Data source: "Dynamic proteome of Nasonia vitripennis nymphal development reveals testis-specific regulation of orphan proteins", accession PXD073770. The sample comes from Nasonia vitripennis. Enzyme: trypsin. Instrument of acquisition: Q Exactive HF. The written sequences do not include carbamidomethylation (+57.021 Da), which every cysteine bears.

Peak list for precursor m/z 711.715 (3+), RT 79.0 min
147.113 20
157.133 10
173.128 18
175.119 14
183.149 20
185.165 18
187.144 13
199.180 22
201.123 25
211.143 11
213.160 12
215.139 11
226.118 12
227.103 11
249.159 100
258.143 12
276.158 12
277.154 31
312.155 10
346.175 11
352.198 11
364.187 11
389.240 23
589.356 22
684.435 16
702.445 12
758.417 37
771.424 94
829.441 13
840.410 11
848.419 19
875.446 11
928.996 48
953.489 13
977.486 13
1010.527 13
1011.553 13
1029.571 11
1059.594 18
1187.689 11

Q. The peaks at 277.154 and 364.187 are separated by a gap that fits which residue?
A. The separation is 87.033, consistent with serine (S) at residue mass 87.032.

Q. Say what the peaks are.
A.
m/z 147.113: y1
m/z 173.128: internal SL-28
m/z 185.165: internal VL-28
m/z 187.144: internal IT-28
m/z 201.123: internal SL
m/z 213.160: internal VL
m/z 215.139: internal IT
m/z 227.103: internal PE
m/z 249.159: a2
m/z 258.143: y2-18
m/z 276.158: y2
m/z 277.154: b2
m/z 346.175: b3-18
m/z 364.187: b3
m/z 389.240: y3
m/z 589.356: y5
m/z 684.435: y6-18
m/z 702.445: y6
m/z 771.424: y13^2
m/z 928.996: y16^2
m/z 1010.527: y17^2
m/z 1059.594: y9
m/z 1187.689: y10

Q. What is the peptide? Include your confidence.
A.
1. LYSLDPEQKDELITVLEK (prob. 99%)

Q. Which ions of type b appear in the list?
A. b2 and b3.

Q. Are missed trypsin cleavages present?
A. The sequence shows 1: after K9.

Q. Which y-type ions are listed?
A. y1, y2, y3, y5, y6, y9, y10, y13, y16 and y17.